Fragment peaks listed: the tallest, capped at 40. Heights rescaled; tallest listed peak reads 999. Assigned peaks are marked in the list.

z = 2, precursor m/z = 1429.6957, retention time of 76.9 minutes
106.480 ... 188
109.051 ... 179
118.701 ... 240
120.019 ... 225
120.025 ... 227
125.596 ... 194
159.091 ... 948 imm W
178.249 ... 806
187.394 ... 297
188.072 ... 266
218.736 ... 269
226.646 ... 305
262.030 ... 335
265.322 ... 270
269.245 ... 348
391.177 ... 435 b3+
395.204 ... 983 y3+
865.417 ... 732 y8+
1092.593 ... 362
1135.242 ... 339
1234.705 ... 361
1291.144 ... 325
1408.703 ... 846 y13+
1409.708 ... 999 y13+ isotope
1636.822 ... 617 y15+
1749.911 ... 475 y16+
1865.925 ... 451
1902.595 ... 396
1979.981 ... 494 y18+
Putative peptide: FGWIDFIDDIEVSTELLNAVADYGR
Match probability: 90%
Chemical formula: C131H192N30O42; Share of listed intensity explained: 51%; Source protein: N-acetyltransferase (CUC04_06605, A0A2G9IH58); Location: 91-115; Species: Prevotella intermedia; Observed mass: 2857.377 Da; Order taken from the database: F1-W3, I4-I7, E11-V12, S13-L17, N18-D22, Y23-R25

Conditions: Sample organism: Prevotella intermedia ATCC 25611 = DSM 20706. Enzymatic digestion was performed using trypsin. Recorded on Orbitrap Fusion Lumos.